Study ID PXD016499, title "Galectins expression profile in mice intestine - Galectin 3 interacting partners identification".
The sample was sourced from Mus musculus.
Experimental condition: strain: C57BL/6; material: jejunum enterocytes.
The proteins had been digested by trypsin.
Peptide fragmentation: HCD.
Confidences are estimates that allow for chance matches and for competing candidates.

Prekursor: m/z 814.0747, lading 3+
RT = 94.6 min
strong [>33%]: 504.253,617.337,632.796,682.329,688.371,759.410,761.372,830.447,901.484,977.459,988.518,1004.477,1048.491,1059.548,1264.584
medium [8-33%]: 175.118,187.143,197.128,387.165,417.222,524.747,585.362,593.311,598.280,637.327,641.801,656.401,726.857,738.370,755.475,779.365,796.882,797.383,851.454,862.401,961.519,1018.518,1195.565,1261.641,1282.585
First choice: (ac)-KNFESLSEAFSVASAAAALSQNR (weak)
Measured neutral mass: 2439.202 Da
Matched peaks:
y1 +R: 175.118
y3 +QN: 417.222
y4 +S: 504.253
y5 +L: 617.337
y6 +A: 688.371
y7 +A: 759.410
y8 +A: 830.447
y9 +A: 901.484
y10 +S: 988.518
y11 +A: 1059.548
b6: 761.372
b8 +SE: 977.459
b9 +A: 1048.491
b9(2+): 524.747
b10 +F: 1195.565
b10(2+): 598.280
b11 +S: 1282.585
b11(2+): 641.801
b13(2+) +VA: 726.857
b11-18: 1264.584
b11-18(2+): 632.796
b12-18(2+): 682.329
b15-18(2+): 796.882
b15-17(2+): 797.383